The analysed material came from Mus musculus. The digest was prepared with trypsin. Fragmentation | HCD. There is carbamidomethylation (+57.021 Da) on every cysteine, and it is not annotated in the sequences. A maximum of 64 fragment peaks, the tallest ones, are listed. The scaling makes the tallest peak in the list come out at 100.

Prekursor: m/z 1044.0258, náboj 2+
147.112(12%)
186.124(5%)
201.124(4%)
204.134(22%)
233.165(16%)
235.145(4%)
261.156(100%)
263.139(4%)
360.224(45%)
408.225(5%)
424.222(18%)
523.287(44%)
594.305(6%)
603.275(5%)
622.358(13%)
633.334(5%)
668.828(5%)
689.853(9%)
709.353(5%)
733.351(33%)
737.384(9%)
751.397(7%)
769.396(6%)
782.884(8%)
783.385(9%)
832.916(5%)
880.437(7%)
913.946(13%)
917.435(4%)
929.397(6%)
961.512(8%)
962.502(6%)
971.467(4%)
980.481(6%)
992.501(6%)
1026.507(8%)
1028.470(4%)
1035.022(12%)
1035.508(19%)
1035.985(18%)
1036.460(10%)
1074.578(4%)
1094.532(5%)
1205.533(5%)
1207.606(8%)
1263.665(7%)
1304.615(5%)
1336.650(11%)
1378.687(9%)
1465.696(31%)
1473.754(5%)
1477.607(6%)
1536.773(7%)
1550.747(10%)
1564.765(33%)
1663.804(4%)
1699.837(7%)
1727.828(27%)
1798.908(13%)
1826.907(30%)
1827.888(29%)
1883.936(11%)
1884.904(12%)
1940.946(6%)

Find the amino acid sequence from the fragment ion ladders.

In neutral form, the 2+ precursor at m/z 1044.0258 has a mass of 2086.037 Da.

The y-ion series, read from the C-terminus, with a start of 19.018 (water plus a proton):
y1 147.112: +128.094 = K
y2 204.134: +57.022 = G
y(n) 360.224: +156.090 = tentatively R, or G + V, order unknown
y(n) 523.287: +163.063 = Y
y(n) 622.358: +99.071 = V
y(n) 751.397: +129.039 = E
y(n) 880.437: +129.040 = E
y(n) 1263.665: +383.228 = an unassigned stretch
y(n) 1378.687: +115.022 = D
y(n) 1550.747: +172.060 = tentatively D + G, order unknown
Gap from the last y ion to MH+: 536.30 = an unassigned stretch

b ladder as read from the N-terminus, with a proton (1.007) as the base:
b2 261.156: +260.149 = tentatively F + L/I, order unknown
b3 424.222: +163.066 = Y
b(n) 709.353: +285.131 = tentatively E + R, or V + W, order unknown
b(n) 980.481: +271.128 = tentatively D + R, order unknown
b(n) 1094.532: +114.051 = N
b(n) 1207.606: +113.074 = L/I
b(n) 1336.650: +129.044 = E
b(n) 1465.696: +129.046 = E
b(n) 1564.765: +99.069 = V
b(n) 1727.828: +163.063 = Y
b(n) 1826.907: +99.079 = V
b(n) 1883.936: +57.029 = G
b(n) 1940.946: +57.010 = G
Step from the final b ion to the whole peptide (MH+ - H2O): 128.09 = K

Between the cleavages of b 424.222 and y 1550.747, by the precursor mass: 113.08 = L/I
Between the cleavages of b 980.481 and y 1263.665, by the precursor mass: 156.09 = R

Partial sequence: <260.149>YL<172.060>DRNLEEVYVGGK. Leu and Ile weigh the same, so both are written L.

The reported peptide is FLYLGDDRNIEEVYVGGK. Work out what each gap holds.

The gap of 260.149 is FL, calculated 260.152.
The gap of 172.060 is GD, calculated 172.048.
Whole peptide: calculated 2086.037 Da, measured 2086.037.

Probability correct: 99%
Fragment assignments: 147.112 = y1 | 204.134 = y2 | 360.224 = y4 | 523.287 = y5 | 622.358 = y6 | 751.397 = y7 | 880.437 = y8 | 1263.665 = y11 | 1378.687 = y12 | 689.853 = y12++ | 1550.747 = y14 | 1663.804 = y15 | 261.156 = b2 | 424.222 = b3 | 709.353 = b6 | 980.481 = b8 | 1094.532 = b9 | 1207.606 = b10 | 1336.650 = b11 | 668.828 = b11++ | 1465.696 = b12 | 733.351 = b12++ | 1564.765 = b13 | 782.884 = b13++ | 1727.828 = b14 | 1826.907 = b15 | 913.946 = b15++ | 1883.936 = b16 | 1940.946 = b17 | 186.124 = y2-H2O | 233.165 = a2 | 1536.773 = a13 | 1699.837 = a14 | 1798.908 = a15 | 1035.022 = prec-H2O++ | 1035.508 = prec-NH3++ | 235.145 = internal VY-CO | 263.139 = internal VY | 783.385 = b13++ isotope